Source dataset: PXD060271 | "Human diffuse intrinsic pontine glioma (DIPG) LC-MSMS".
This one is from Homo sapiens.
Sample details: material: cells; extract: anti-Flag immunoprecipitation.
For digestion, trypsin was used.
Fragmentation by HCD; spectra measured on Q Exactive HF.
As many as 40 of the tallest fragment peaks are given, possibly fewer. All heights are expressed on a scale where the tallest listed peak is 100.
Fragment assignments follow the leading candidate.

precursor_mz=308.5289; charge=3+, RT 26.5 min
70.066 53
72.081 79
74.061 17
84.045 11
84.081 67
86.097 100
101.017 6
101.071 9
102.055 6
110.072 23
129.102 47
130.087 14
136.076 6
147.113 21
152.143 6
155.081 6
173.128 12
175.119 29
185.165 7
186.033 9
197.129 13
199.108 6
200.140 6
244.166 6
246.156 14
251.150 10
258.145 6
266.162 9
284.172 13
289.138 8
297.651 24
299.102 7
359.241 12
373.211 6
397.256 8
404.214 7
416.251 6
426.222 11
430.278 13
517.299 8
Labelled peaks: 147.113 [y1+ +K] | 74.061 [y1++] | 284.172 [y2+ +H] | 397.256 [y3+ +I] | 129.102 [y1-H2O+] | 130.087 [y1-NH3+] | 266.162 [y2-H2O+] | 199.108 [TP internal] | 251.150 [IH internal] | 70.066 [P immonium] | 72.081 [V immonium] | 84.081 [K-NH3 immonium] | 86.097 [L/I immonium] | 110.072 [H immonium]
Likeliest peptide: KTPTVIHK
Probability: 0.90
Alternatives: n/a
Formula: C42H74N12O11; Calculated monoisotopic mass: 922.5600 Da; Matched intensity: 65%; Cleavages seen: 3 of 7; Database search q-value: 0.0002; Precursor neutral mass: 922.565 Da